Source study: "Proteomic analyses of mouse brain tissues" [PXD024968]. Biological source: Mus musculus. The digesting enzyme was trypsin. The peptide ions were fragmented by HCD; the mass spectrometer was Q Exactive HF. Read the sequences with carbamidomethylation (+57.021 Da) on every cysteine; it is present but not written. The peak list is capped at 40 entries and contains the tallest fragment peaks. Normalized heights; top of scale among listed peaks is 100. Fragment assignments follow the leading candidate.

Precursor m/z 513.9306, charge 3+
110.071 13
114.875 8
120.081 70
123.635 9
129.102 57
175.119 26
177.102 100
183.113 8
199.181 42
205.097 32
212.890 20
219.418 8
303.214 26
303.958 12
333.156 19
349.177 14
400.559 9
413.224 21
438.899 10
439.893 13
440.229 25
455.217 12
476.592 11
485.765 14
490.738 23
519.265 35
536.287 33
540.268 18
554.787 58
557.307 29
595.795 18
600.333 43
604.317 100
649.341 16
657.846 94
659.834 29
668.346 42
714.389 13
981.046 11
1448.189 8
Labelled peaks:
604.317 y10²⁺
177.102 a2
120.081 imm. F
554.787 y9²⁺
129.102 y1-H2O
668.346 y11²⁺
519.265 y8²⁺
205.097 b2
659.834 y11-NH3²⁺
303.214 y2
413.224 y6²⁺
333.156 b3
110.071 imm. H
Peptide call: GFQVAPDRHNDRK [near certain]
Theoretical neutral mass: 1538.7702 Da
Precursor mass error: -0.2 ppm
Intensity explained: 52%
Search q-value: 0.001
From protein: Cytoplasmic aconitate hydratase (Aco1, P28271)
Residues the ladder does not order: G1-F2, P6-D7, R8-D11, R12-K13